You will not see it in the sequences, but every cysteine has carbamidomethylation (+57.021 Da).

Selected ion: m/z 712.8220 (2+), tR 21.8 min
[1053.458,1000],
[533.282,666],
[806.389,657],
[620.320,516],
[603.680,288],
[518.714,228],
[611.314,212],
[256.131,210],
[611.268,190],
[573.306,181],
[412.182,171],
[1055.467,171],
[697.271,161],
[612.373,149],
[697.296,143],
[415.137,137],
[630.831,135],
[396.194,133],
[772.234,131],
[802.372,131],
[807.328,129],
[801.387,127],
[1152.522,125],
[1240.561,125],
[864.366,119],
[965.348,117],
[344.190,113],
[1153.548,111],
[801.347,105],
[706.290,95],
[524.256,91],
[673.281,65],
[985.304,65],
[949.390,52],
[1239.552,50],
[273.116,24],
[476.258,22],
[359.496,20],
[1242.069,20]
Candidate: ANSVSCWSGPGFR
Match confidence: almost certain
Modifications: only the fixed ones
Molecular formula: C61H89N19O19S
Monoisotopic mass: 1423.6303 Da
Precursor error: -0.6 ppm
Explained intensity: 49%
Backbone bonds with an ion: 7 of 12
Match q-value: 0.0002
Observed mass: 1423.629 Da
Stretches of unproven order: A1-N2, S5-C6, P10-R13
Matched peaks:
mz,ion
476.258,y4
533.282,y5
620.320,y6
806.389,y7
1053.458,y9
1152.522,y10
1239.552,y11
273.116,b3
949.390,b9
518.714,y9-17^2+
611.268,y11-18^2+

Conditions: Biological source: Nicotiana benthamiana. Recorded for this sample: material: leaf; treatment: TurboID-EYFP-p14 (bait); extract: streptavidin enrichment of biotinylated proteins; dose: 200 µM biotin; time: 40 h post-infiltration plus 6 h biotin; method: timsTOF Pro 2, DDA. Enzymatic digestion was performed using trypsin.